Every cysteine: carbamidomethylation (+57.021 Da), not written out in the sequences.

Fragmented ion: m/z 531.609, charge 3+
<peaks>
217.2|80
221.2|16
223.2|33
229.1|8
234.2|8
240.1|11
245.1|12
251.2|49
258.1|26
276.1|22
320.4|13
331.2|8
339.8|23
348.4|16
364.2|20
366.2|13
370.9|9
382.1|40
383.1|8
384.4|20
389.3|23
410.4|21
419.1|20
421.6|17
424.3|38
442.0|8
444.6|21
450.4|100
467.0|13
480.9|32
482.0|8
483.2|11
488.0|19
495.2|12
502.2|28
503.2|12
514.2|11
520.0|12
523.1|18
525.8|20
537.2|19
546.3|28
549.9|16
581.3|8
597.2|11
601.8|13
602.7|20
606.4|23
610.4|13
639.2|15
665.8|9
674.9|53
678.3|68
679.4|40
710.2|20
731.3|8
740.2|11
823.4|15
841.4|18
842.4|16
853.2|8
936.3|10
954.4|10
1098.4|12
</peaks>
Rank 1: MLHLDENTHLIEK (50%) / MIHLDENTHLIEK (50%)
Fragment annotation (best match): 450.4 -> y11+++ | 217.2 -> a2+ | 674.9 -> y11++ | 382.1 -> b3+ | 546.3 -> b9++ | 502.2 -> y4+ | 258.1 -> y2-H2O+ | 389.3 -> y3+ | 606.4 -> y10++ | 276.1 -> y2+ | 602.7 -> b10++ | 525.8 -> prec-H2O+++ | 364.2 -> b3-H2O+ | 549.9 -> y9++ | 639.2 -> y5+ | 320.4 -> y5++ | 610.4 -> b5+ | 495.2 -> b4+ | 503.2 -> y4+ isotope | 245.1 -> b2+ | 1098.4 -> y9+ | 740.2 -> y6+ | 483.2 -> b12+++ or y8-H2O++ | 954.4 -> b8+ | 370.9 -> y6++ | 383.1 -> b3+ isotope | 731.3 -> y12++ | 853.2 -> b7+

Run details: Species sampled: Bacillus subtilis subsp. subtilis NCIB 3610 = ATCC 6051 = DSM 10. Sample details: strain: NCIB 3610; material: pellicle biofilm cells; time: 32 h. enzyme=trypsin. The experiment used HCD for fragmentation. Fragment masses are of low resolution, good to about 0.5 m/z.